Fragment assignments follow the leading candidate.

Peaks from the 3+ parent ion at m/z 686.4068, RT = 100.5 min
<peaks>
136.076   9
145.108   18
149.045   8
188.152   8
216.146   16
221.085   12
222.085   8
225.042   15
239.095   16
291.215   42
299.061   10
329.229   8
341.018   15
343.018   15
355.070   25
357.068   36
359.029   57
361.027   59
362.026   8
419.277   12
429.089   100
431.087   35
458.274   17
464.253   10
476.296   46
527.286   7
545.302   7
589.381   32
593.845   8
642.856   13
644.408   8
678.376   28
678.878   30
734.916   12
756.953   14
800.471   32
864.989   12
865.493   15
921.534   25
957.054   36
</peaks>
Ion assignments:
  145.108 intact tag
  188.152 a1
  216.146 b1
  291.215 y1
  329.229 b2
  419.277 y3
  458.274 b3
  464.253 b7(2+)
  476.296 y4
  527.286 b4-18
  545.302 b4
  589.381 y5
  642.856 b10(2+)
  678.376 b11(2+)
  678.878 b11(2+) iso1
  734.916 b12(2+)
  756.953 y13(2+)
  800.471 y14(2+)
  864.989 y15(2+)
  865.493 y15(2+) iso1
  921.534 y16(2+)
Interpretation: (+144.10)-ALESPERPFLAILGGAK(+144.10) (0.99)
Calculated monoisotopic mass: 2056.1924 Da | Precursor error: +3.0 ppm | Cleavages seen: 11 of 16 | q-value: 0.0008 | Source protein: Phosphoglycerate kinase 1 (PGK1, P00558) | Residues: 200-216 | Measured neutral mass: 2056.199 Da | Residues the ladder does not order: P5-R7, P8-L10, G15-A16

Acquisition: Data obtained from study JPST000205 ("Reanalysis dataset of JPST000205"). Sample species: Homo sapiens. Quantitative proteomics comparing a metastatic clone of the colorectal cancer cell line HCT116 with its non-metastatic parent clone. Samples were iTRAQ 4-plex labelled (metastatic: 116/117. Conditions of this sample: strain: HCT116; material: cells; health: colorectal cancer; itraq mix: metastatic clone (116, 117) vs non-metastatic parent clone (114, 115). Peptides were produced with trypsin as the protease. Run on LTQ Orbitrap Velos.